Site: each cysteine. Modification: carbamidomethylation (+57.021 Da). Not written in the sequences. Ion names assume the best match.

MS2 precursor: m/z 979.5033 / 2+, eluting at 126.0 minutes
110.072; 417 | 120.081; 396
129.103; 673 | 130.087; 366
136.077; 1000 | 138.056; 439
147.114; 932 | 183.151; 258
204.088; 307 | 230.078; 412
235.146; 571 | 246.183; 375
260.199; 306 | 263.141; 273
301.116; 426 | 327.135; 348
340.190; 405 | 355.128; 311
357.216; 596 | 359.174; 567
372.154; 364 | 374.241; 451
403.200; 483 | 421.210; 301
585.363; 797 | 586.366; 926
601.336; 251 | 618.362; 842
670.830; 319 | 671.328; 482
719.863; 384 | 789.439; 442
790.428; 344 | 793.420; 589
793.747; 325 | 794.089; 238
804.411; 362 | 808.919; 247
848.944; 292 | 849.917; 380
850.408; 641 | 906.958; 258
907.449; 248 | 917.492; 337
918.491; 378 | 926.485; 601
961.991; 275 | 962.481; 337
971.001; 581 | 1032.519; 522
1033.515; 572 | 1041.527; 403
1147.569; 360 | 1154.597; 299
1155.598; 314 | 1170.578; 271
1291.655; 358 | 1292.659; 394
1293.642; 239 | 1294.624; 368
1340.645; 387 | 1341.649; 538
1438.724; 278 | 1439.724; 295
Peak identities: 110.07 (imm(H)), 120.08 (imm(F)), 129.10 (y1-H2O+), 130.09 (y1-NH3+), 136.08 (imm(Y)), 147.11 (y1+), 235.15 (a2+), 260.20 (y2+), 263.14 (b2+), 357.22 (y3-NH3+), 359.17 (int NPF), 374.24 (y3+), 403.20 (b4-H2O+), 421.21 (b4+), 601.34 (y5-NH3+), 618.36 (y5+), 670.83 (b12++), 671.33 (b12++ isotope), 719.86 (y12++), 789.44 (y7+), 804.41 (b7+), 849.92 (b15++), 917.49 (b8+), 918.49 (b8+ isotope), 926.49 (y8+), 971.00 (parent-NH3++), 1032.52 (b9+), 1033.52 (b9+ isotope), 1041.53 (y9+), 1154.60 (y10+), 1155.60 (y10+ isotope), 1291.66 (y11+), 1292.66 (y11+ isotope), 1340.65 (b12+), 1341.65 (b12+ isotope), 1438.72 (y12+), 1439.72 (y12+ isotope)
Rank 1: VYGTVFHIN(deam)HGNPFNLK
Reliability: 99%
Mass error: +3.8 ppm
Source protein: Glycine N-acyltransferase (GLYAT, Q6IB77)
Residues: 28-44
Protein's organism: Homo sapiens
Neutral mass: 1956.992 Da

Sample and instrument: In terms of species, the sample is from Homo sapiens. Experimental condition: method: Q Exactive, LC-MS/MS. The digest was prepared with trypsin. Tandem mass spectra were obtained by HCD.